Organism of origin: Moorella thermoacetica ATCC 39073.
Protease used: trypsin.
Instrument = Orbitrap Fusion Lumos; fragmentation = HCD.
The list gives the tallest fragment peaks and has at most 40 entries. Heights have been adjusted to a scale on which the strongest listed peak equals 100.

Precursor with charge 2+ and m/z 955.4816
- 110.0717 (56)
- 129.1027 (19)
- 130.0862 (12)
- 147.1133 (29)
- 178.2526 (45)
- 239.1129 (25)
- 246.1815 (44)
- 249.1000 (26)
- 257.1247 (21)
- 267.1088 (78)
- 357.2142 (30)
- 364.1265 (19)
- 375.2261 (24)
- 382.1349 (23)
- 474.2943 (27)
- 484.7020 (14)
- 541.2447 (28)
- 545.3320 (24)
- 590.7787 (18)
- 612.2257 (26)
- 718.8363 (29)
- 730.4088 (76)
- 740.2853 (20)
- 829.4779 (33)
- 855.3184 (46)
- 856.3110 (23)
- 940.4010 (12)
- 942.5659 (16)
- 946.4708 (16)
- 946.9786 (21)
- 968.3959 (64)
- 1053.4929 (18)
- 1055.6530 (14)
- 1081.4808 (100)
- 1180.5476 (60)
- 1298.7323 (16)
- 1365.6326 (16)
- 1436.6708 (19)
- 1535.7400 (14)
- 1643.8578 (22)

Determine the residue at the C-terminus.
Lysine (K).

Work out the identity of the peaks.
147.1133 y(1), 246.1815 y(2), 375.2261 y(3), 474.2943 y(4), 545.3320 y(5), 730.4088 y(7), 829.4779 y(8), 942.5659 y(9), 1055.6530 y(10), 1298.7323 y(12), 1643.8578 y(15), 267.1088 b(2), 382.1349 b(3), 612.2257 b(5), 740.2853 b(6), 855.3184 b(7), 968.3959 b(8), 484.7020 b(8)(2+), 1081.4808 b(9), 541.2447 b(9)(2+), 1180.5476 b(10), 590.7787 b(10)(2+), 1365.6326 b(12), 1436.6708 b(13), 718.8363 b(13)(2+), 1535.7400 b(14), 129.1027 y(1)-H2O, 130.0862 y(1)-NH3, 357.2142 y(3)-H2O, 249.1000 b(2)-H2O, 364.1265 b(3)-H2O, 239.1129 a(2), 940.4010 a(8), 1053.4929 a(9), 946.4708 precursor-H2O(2+), 946.9786 precursor-NH3(2+), 257.1247 int GQA, 110.0717 H immonium

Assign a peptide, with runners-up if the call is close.
- HEDTEQDLLVGQAVEVK | 0.99

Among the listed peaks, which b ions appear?
b2, b3, b5, b6, b7, b8, b9, b10, b12, b13 and b14.